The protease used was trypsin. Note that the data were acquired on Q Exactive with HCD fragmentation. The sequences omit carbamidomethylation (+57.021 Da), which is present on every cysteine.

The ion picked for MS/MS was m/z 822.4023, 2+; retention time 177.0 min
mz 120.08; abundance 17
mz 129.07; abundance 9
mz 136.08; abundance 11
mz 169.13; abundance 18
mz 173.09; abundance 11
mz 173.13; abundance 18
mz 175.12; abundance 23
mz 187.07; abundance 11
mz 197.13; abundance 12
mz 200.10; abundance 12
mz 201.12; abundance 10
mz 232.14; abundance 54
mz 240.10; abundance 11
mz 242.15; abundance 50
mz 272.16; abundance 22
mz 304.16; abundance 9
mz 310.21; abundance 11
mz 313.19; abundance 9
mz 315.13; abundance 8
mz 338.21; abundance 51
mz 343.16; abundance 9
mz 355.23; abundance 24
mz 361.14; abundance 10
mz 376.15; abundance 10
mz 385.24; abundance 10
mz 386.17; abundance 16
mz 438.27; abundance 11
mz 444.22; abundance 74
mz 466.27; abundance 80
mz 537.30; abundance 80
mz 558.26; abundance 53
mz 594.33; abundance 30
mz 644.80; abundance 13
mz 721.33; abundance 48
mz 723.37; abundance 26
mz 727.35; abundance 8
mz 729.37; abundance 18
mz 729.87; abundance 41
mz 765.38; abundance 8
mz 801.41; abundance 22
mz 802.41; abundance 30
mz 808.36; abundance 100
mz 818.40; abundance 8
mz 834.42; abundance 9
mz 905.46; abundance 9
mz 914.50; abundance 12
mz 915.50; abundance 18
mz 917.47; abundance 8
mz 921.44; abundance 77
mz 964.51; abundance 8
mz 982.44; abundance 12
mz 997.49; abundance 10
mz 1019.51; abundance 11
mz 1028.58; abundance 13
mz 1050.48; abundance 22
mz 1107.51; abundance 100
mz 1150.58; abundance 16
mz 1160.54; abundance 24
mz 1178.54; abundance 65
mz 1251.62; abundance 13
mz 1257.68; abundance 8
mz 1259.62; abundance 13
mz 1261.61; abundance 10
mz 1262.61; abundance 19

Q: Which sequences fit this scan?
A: {"[Gln->pyro-Glu]-QLLQAGELSYNPDGR": 0.99}

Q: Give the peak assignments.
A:
808.36 → y7
1107.51 → y10
537.30 → b5
466.27 → b4
921.44 → y8
444.22 → y4
1178.54 → y11
232.14 → y2
558.26 → y5
338.21 → b3
242.15 → internal LQ
721.33 → y6
594.33 → b6
723.37 → b7
355.23 → internal LLQ
175.12 → y1
1050.48 → y9
173.13 → internal LS-CO
386.17 → internal QAGE
644.80 → y12-H2O++
197.13 → a2
200.10 → internal QA
310.21 → a3
136.08 → Y immonium
187.07 → internal GE
438.27 → a4
201.12 → internal LS
313.19 → internal LQA
129.07 → internal AG

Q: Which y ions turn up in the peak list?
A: y1, y2, y4, y5, y6, y7, y8, y9, y10 and y11.

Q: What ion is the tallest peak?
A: m/z 808.36 is assigned as y7, that is, the last 7 residues (SYNPDGR), charge 1+.

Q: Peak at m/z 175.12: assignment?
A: Ion: y1. m/z: 175.12. Corresponds to the last residue (R), charge 1+.

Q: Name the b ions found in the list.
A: b3, b4, b5, b6 and b7.